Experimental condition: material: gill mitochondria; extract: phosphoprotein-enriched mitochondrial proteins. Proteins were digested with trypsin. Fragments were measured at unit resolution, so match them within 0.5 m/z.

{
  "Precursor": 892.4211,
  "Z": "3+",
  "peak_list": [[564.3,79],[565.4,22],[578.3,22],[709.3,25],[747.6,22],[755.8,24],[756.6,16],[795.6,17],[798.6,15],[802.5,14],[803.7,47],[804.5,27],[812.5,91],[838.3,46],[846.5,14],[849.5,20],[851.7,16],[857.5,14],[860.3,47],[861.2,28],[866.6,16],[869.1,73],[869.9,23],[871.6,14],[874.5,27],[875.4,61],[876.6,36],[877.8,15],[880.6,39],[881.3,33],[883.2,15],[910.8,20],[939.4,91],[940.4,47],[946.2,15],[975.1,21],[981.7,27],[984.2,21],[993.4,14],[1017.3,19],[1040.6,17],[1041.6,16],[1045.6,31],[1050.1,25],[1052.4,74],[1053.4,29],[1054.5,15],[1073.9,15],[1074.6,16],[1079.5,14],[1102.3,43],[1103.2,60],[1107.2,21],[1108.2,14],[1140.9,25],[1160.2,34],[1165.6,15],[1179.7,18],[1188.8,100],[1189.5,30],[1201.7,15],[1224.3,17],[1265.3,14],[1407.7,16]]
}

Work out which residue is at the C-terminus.
Lysine [K].

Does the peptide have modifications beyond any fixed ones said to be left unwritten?
No.

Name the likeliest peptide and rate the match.
GGNAGDGGGAADRVINQLLTEMDGMGAK [firm, 99%]

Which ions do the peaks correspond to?
y6 = 578.3, y7 = 709.3, b17 2+ = 755.8, b18 2+ = 812.5, y8 = 838.3, b19 2+ = 869.1, b12-NH3 = 883.2, y9 = 939.4, y9 M+1 = 940.4, y17 2+ = 946.2, b21-H2O 2+ = 975.1, y18 2+ = 981.7, b21 2+ = 984.2, y19 2+ = 1017.3, b22-H2O 2+ = 1040.6, y20 2+ = 1045.6, y10 = 1052.4, y10 M+1 = 1053.4, b23 2+ = 1107.2, y23 2+ = 1160.2, y11 = 1165.6, y24 2+ = 1188.8, y25 2+ = 1224.3, b27 2+ = 1265.3, y13 = 1407.7

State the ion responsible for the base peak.
m/z 1188.8, ion y24 2+, the last 24 residues (GDGGGAADRVINQLLTEMDGMGAK), charge 2+.